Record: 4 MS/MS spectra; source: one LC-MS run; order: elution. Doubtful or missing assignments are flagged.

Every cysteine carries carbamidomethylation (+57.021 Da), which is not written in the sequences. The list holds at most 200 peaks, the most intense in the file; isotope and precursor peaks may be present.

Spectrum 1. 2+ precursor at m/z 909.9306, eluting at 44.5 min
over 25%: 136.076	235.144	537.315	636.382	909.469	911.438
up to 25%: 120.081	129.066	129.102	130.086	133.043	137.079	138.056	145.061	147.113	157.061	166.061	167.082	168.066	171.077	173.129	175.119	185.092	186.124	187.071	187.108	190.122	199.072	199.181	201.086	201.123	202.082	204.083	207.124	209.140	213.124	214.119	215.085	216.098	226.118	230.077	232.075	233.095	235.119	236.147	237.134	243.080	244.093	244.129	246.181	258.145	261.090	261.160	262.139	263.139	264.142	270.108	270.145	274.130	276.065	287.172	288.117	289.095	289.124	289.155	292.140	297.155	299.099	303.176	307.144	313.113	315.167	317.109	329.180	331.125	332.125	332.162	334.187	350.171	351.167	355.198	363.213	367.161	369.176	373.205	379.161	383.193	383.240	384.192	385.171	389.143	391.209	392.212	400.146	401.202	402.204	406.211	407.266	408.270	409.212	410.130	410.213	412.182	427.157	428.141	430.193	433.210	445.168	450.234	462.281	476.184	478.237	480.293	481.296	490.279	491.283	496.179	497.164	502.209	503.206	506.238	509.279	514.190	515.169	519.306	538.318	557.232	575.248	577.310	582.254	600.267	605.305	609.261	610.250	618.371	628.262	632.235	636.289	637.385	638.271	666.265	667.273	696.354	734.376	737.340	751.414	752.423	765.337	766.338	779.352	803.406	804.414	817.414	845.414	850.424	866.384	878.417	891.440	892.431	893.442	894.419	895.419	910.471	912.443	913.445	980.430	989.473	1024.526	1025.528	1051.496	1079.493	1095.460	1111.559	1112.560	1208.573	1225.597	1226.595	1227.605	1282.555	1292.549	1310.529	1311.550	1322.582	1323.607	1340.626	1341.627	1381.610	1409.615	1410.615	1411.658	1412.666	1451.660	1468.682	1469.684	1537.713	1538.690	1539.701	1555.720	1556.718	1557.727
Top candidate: YVSGADNSLCDVGPHVK with an M+1 precursor [near certain, 99%]
Elemental formula: C77H120N22O27S; Bonds covered: 14 of 16
Peak annotations:
129.066  int(GA)
129.102  y1-18
130.086  y1-17
133.043  immonium C(cam)
136.076  immonium Y
137.079  immonium Y M+1
145.061  int(SG)
147.113  y1
173.129  int(SL-28)
187.071  int(AD)
187.108  int(VS)
201.123  int(SL)
202.082  int(NS)
207.124  int(PH-28)
209.140  int(HV-28)
216.098  int(SGA)
226.118  int(VSG-18)
230.077  int(DN)
235.119  int(PH)
235.144  a2
236.147  a2 M+1
237.134  int(HV)
244.093  int(GAD)
244.129  int(VSG)
246.181  y2
263.139  b2
264.142  b2 M+1
276.065  int(CD)
292.140  int(GPH)
297.155  int(NSL-18)
299.099  int(DNS-18)
315.167  int(NSL)
317.109  int(DNS)
331.125  int(SGAD)
332.125  int(SGAD) M+1
332.162  b3-18
334.187  int(PHV)
350.171  b3
369.176  int(DVGP)
383.240  y3
391.209  int(VGPH)
392.212  int(VGPH) M+1
430.193  int(DNSL)
462.281  y4-18
476.184  int(SLCD)
480.293  y4
481.296  y4 M+1
537.315  y5
538.318  y5 M+1
575.248  b6-18
636.382  y6
637.385  y6 M+1
751.414  y7
752.423  y7 M+1
894.419  y8-17
895.419  y8-17 M+1
1024.526  y9
1025.528  y9 M+1
1111.559  y10
1112.560  y10 M+1
1208.573  y11-17
1225.597  y11
1226.595  y11 M+1
1227.605  y11 M+2
1323.607  y12-17
1340.626  y12
1341.627  y12 M+1
1411.658  y13
1412.666  y13 M+1
1451.660  y14-17
1468.682  y14
1469.684  y14 M+1
1537.713  y15-18
1538.690  y15-17
1539.701  y15-17 M+1
1555.720  y15
1556.718  y15 M+1
1557.727  y15 M+2

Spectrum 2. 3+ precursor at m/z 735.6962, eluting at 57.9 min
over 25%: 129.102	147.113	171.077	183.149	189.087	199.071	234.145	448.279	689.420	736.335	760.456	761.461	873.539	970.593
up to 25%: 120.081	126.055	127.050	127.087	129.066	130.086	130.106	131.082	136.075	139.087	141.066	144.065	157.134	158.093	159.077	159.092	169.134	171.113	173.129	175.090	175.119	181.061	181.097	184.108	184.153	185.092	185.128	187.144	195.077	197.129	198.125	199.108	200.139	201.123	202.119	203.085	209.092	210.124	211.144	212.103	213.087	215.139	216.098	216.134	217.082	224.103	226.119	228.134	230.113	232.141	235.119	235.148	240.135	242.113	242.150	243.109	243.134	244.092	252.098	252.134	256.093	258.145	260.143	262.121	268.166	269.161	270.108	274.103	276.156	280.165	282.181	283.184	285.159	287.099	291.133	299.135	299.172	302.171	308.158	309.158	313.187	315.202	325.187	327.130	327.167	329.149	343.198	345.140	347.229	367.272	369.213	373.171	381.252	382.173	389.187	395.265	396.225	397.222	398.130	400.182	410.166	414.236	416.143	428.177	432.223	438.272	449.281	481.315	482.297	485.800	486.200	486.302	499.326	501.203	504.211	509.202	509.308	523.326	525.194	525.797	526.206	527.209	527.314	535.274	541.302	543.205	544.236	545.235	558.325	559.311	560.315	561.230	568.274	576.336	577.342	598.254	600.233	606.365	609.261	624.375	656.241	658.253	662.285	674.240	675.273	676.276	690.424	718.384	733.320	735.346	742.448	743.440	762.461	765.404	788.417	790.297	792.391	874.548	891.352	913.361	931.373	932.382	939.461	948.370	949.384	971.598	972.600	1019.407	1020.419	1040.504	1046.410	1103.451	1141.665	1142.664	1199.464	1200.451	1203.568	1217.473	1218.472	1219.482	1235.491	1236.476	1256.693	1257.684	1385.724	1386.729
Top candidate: ESAGTDMKEN[Deamidated]GNPLALQTLSK [likely, 75%]; alternatively ESAGTDMKENGN[Deamidated]PLALQTLSK [long shot, 20%]
Localization is not certain.
Peak annotations (first sequence):
129.066  int(AG)
129.102  y1-18
130.086  y1-17
130.106  y1-18 M+1
131.082  int(SA-28)
141.066  int(SA-18)
147.113  y1
157.134  int(LA-28)
159.077  int(SA)
173.129  int(LS-28)
183.149  int(PL-28)
184.108  int(NP-28)
184.153  int(PL-28) M+1
185.128  int(LA)
187.144  int(TL-28)
189.087  a2
197.129  int(TL-18)
199.071  b2-18
201.123  int(LS)
202.119  int(QT-28)
211.144  int(PL)
212.103  int(NP)
215.139  int(TL)
216.098  int(SAG)
216.134  y2-18
217.082  b2
230.113  int(QT)
234.145  y2
235.148  y2 M+1
240.135  int(KE-18)
242.150  int(LQ)
256.093  int(GTD-18)
258.145  int(KE)
260.143  int(MK)
270.108  b3-18
274.103  int(GTD)
282.181  int(PLA)
283.184  int(PLA) M+1
287.099  int(N[Deamidated]GN)
302.171  int(TLS)
313.187  int(ALQ)
325.187  int(NPL)
327.130  b4-18
343.198  int(LQT)
345.140  b4
347.229  y3
373.171  int(KEN[Deamidated])
389.187  int(MKE)
395.265  int(PLAL)
396.225  int(NPLA)
414.236  int(ALQT)
416.143  int(EN[Deamidated]GN)
428.177  b5-18
448.279  y4
449.281  y4 M+1
485.800  y9^2
486.302  y9^2 M+1
504.211  int(DMKE)
523.326  int(PLALQ)
543.205  b6-18
558.325  y5-18
559.311  y5-17
560.315  y5-17 M+1
561.230  b11^2
576.336  y5
577.342  y5 M+1
624.375  int(PLALQT)
658.253  b13-17^2
674.240  b7-18
689.420  y6
690.424  y6 M+1
742.448  y7-18
760.456  y7
761.461  y7 M+1
762.461  y7 M+2
873.539  y8
874.548  y8 M+1
970.593  y9
971.598  y9 M+1
972.600  y9 M+2
1046.410  b10-18
1141.665  y11
1142.664  y11 M+1
1217.473  b12-18
1218.472  b12-18 M+1
1219.482  b12-18 M+2
1235.491  b12
1256.693  y12
1385.724  y13
1386.729  y13 M+1

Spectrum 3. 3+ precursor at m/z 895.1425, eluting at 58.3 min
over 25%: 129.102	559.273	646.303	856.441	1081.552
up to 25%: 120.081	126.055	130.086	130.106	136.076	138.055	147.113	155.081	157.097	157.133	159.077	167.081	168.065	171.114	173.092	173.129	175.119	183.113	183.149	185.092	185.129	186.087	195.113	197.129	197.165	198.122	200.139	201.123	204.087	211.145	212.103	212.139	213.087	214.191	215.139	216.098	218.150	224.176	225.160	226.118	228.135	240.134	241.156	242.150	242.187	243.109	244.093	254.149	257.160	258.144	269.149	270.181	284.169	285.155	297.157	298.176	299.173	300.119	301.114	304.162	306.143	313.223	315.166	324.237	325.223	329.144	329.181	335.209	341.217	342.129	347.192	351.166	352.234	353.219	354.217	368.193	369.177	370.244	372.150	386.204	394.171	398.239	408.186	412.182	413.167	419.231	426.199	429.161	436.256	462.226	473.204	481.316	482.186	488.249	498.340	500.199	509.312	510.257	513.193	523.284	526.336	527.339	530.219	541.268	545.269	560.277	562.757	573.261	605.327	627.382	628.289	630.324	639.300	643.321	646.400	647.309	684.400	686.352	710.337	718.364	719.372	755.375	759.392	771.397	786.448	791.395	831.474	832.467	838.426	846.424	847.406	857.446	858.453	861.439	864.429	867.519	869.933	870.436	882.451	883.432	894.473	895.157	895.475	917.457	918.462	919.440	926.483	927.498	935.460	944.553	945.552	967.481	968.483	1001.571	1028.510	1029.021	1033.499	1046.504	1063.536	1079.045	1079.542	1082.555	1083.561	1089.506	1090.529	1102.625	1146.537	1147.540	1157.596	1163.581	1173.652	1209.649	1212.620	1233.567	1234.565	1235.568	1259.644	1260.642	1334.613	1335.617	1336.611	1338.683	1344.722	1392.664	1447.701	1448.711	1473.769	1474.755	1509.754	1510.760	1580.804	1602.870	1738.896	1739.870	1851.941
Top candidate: KIQGVTGFLGTAGNEKPQPISPDEAK with an M+1 precursor [near certain, 99%]
Elemental formula: C118H192N32O39; Bonds covered: 20 of 25
Peak annotations:
120.081  immonium F
129.102  y1-18
130.086  y1-17
130.106  y1-18 M+1
147.113  y1
155.081  int(TA-18)
157.097  int(GV)
159.077  int(TG)
167.081  int(SP-18)
171.114  int(LG)
173.092  int(TA)
183.149  int(PI-28)
185.092  int(SP)
186.087  int(QG)
198.122  int(PQ-28)
200.139  y2-18
201.123  y2-17
211.145  int(PI)
213.087  int(PD)
214.191  a2
216.098  int(NE-28)
218.150  y2
224.176  b2-18
225.160  b2-17
226.118  int(PQ)
240.134  int(EK-18)
242.150  int(IQ)
242.187  b2
243.109  int(AGN)
244.093  int(NE)
258.144  int(EK)
285.155  int(QGV)
298.176  int(PIS)
299.173  int(IQG)
300.119  int(SPD)
301.114  int(GNE)
306.143  int(TGF)
315.166  int(GVTG)
329.181  y3-18
342.129  int(PDE)
347.192  y3
352.234  b3-18
353.219  b3-17
370.244  b3
372.150  int(AGNE)
386.204  int(QGVT)
398.239  int(IQGV)
413.167  int(PDEA)
419.231  int(TGFL)
429.161  int(SPDE)
436.256  int(PQPI)
498.340  a5
509.312  b5-17
510.257  int(PISPD)
523.284  int(PQPIS)
526.336  b5
527.339  b5 M+1
541.268  y5-18
559.273  y5
560.277  y5 M+1
605.327  y11^2
627.382  b6
628.289  y6-18
639.300  int(PISPDE)
646.303  y6
647.309  y6 M+1
684.400  b7
718.364  y13-17^2
755.375  y14^2
759.392  y7
831.474  b8
838.426  y8-18
856.441  y8
857.446  y8 M+1
858.453  y8 M+2
869.933  y17^2
870.436  y17^2 M+1
926.483  y18^2
944.553  b9
945.552  b9 M+1
967.481  y9-17
968.483  y9-17 M+1
1001.571  b10
1028.510  y20^2
1063.536  y10-18
1079.045  y21^2
1079.542  y21^2 M+1
1081.552  y10
1082.555  y10 M+1
1083.561  y10 M+2
1102.625  b11
1173.652  b12
1209.649  y11
1259.644  b25-18^2
1338.683  y12
1344.722  b14
1473.769  b15
1509.754  y14
1510.760  y14 M+1
1580.804  y15
1851.941  y18

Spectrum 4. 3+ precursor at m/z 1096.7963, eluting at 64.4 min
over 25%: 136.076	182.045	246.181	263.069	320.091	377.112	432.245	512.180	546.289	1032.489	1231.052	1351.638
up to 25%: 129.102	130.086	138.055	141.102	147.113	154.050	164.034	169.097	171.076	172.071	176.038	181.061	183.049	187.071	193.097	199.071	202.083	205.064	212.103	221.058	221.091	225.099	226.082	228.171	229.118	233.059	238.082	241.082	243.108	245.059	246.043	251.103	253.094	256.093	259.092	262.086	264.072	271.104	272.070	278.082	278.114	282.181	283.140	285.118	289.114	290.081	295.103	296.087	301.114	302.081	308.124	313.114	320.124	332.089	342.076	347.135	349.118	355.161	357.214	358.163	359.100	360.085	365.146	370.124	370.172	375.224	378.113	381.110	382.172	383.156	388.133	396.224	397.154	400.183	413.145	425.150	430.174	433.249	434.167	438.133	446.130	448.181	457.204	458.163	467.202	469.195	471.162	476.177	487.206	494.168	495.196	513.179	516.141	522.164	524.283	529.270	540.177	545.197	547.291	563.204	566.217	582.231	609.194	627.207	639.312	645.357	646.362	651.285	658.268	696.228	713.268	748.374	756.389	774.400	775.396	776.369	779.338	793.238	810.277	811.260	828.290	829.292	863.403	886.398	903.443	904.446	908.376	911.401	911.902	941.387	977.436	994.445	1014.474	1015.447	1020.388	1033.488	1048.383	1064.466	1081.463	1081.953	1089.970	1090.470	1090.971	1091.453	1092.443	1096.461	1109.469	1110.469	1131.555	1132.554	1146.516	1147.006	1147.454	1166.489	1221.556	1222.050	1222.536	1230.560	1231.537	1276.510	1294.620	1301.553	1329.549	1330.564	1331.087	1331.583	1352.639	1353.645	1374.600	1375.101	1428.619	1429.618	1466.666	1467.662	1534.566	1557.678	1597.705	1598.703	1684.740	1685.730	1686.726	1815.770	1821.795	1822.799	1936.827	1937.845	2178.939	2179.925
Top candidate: DM[Oxidation]GGYSSNPAINQDHSMDGYVEEEVNGEVK with an M+1 precursor [near certain, 99%]
Elemental formula: C135H203N37O55S2; Bonds covered: 25 of 29
Peak annotations:
129.102  y1-18
130.086  y1-17
136.076  immonium Y
141.102  int(PA-28)
147.113  y1
169.097  int(PA)
172.071  int(NG)
187.071  int(GE)
193.097  int(GY-28)
199.071  b2-64
202.083  int(SN)
205.064  int(M[Oxidation]G)
212.103  int(NP)
221.091  int(GY)
225.099  int(HS)
228.171  y2-18
229.118  int(VE)
241.082  int(EE-18)
243.108  int(NQ)
245.059  b2-18
246.181  y2
251.103  int(YS)
253.094  int(DH)
256.093  b3-64
259.092  int(EE)
262.086  int(M[Oxidation]GG)
263.069  b2
264.072  b2 M+1
271.104  int(SSN-18)
278.114  int(GGY)
282.181  int(PAI)
283.140  int(NPA)
289.114  int(SSN)
301.114  int(NGE)
302.081  b3-18
308.124  int(GYS)
313.114  b4-64
320.091  b3
349.118  a4
357.214  y3-18
358.163  int(VEE)
359.100  b4-18
365.146  int(GGYS)
370.124  int(EEE-18)
370.172  int(SNPA)
375.224  y3
377.112  b4
378.113  b4 M+1
388.133  int(EEE)
396.224  int(NPAI)
400.183  int(EVNG)
425.150  int(M[Oxidation]GGY)
432.245  y4
433.249  y4 M+1
471.162  int(DHSM)
476.177  b5-64
487.206  int(VEEE)
495.196  int(NQDH)
512.180  a5
513.179  a5 M+1
522.164  b5-18
524.283  int(PAINQ)
540.177  b5
546.289  y5
547.291  y5 M+1
609.194  b6-18
627.207  b6
639.312  int(PAINQD)
645.357  y6
646.362  y6 M+1
696.228  b7-18
756.389  y7-18
774.400  y7
775.396  y7 M+1
810.277  b8-18
811.260  b8-17
828.290  b8
829.292  b8 M+1
903.443  y8
904.446  y8 M+1
911.401  y16^2
911.902  y16^2 M+1
1014.474  y9-18
1032.489  y9
1033.488  y9 M+1
1081.463  y19-17^2
1089.970  y19^2
1090.470  y19^2 M+1
1090.971  y19^2 M+2
1091.453  b11-18
1096.461  precursor^3
1131.555  y10
1132.554  y10 M+1
1146.516  y20^2
1221.556  y22-18^2
1222.050  y22-18^2 M+1
1230.560  y22^2
1231.052  y22^2 M+1
1294.620  y11
1331.087  y24^2
1331.583  y24^2 M+1
1351.638  y12
1352.639  y12 M+1
1353.645  y12 M+2
1374.600  y25^2
1375.101  y25^2 M+1
1466.666  y13
1467.662  y13 M+1
1597.705  y14
1598.703  y14 M+1
1684.740  y15
1685.730  y15 M+1
1686.726  y15 M+2
1821.795  y16
1822.799  y16 M+1
1936.827  y17
1937.845  y17 M+1
2178.939  y19
2179.925  y19 M+1

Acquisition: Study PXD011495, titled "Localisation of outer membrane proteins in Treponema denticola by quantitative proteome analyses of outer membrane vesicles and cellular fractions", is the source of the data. The sample was prepared from Treponema denticola ATCC 35405. Experimental condition: strain: ATCC 35405. Digestion was done with trypsin. Instrument of acquisition: Q Exactive.